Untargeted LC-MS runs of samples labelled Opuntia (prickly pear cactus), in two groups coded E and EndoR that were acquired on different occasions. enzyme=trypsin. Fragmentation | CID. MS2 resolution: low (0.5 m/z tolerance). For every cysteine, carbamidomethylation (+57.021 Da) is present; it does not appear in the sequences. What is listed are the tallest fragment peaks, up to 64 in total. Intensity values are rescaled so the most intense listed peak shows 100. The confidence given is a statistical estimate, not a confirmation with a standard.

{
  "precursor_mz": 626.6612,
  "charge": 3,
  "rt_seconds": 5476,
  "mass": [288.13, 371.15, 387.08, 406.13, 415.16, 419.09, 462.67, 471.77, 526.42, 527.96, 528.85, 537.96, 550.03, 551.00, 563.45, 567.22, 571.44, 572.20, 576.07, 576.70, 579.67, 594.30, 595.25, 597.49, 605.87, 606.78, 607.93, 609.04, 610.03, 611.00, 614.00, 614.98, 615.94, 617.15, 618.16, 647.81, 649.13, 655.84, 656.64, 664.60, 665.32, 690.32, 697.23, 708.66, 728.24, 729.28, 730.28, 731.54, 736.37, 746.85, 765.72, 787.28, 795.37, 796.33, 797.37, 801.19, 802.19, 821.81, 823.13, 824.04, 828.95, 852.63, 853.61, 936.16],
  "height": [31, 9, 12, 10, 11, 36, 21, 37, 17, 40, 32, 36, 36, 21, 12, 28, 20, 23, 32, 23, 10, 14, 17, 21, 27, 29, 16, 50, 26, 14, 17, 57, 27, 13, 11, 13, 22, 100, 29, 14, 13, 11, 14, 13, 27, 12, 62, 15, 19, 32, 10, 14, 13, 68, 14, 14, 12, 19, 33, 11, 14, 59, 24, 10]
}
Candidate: NM[Oxidation]ANPTALLLSSVMMLR
Assignment confidence: probable
Error: +2.4 ppm
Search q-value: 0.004
Ions assigned:
b13-H2O++ 655.84
b15++ 796.33
b14++ 730.28
b16++ 852.63
b12++ 614.98
b10++ 527.96
b9++ 471.77
y3 419.09
y4 550.03
y7 823.13
y2 288.13
y5 649.13
y6 736.37
b13++ 664.60
y7 M+1 824.04
b8++ 415.16